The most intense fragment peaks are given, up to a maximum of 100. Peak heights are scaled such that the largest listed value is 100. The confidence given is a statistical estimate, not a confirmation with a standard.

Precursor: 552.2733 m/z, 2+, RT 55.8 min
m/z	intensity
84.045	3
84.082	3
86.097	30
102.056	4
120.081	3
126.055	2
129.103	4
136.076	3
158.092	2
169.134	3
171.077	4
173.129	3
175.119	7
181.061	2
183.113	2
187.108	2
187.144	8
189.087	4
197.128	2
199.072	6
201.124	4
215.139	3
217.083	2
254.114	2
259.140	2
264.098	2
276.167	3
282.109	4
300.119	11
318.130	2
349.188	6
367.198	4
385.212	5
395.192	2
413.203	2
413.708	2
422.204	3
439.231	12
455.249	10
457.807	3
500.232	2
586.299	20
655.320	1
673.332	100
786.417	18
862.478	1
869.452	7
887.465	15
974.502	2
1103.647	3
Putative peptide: ESTISFYTR, probability 99%
Mods: none
Elemental formula: C49H74N12O17
Calculated monoisotopic mass: 1102.5295 Da
Mass error: +2.3 ppm
Intensity explained: 82%
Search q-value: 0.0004
Taxon: Homo sapiens
Precursor neutral mass: 1102.532 Da
Order not fixed by the main ion series: none
Marked peaks:
- Imm-E-H2O, 84.045
- Imm-L/I, 86.097
- a1, 102.056
- Imm-F, 120.081
- Imm-Y, 136.076
- y1-NH3, 158.092
- internal-IS-CO, 173.129
- y1, 175.119
- internal-IS-H2O, 183.113
- internal-TI-CO, 187.144
- a2, 189.087
- internal-TI-H2O, 197.128
- b2-H2O, 199.072
- internal-IS, 201.124
- internal-TI, 215.139
- b2, 217.083
- y2-NH3, 259.140
- y2, 276.167
- b3-H2O, 300.119
- b3, 318.130
- b4-H2O, 413.203
- y3-NH3, 422.204
- y3, 439.231
- b5-H2O, 500.232
- y4, 586.299
- y5-H2O, 655.320
- y5, 673.332
- y6, 786.417
- y7-H2O, 869.452
- y7, 887.465
- y8, 974.502

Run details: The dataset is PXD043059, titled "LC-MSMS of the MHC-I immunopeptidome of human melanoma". The specimen is from Homo sapiens. Sample conditions: extract: MHC class I immunoprecipitated peptides. Which protease was used? None; the peptides were measured undigested. Instrument used: orbitrap.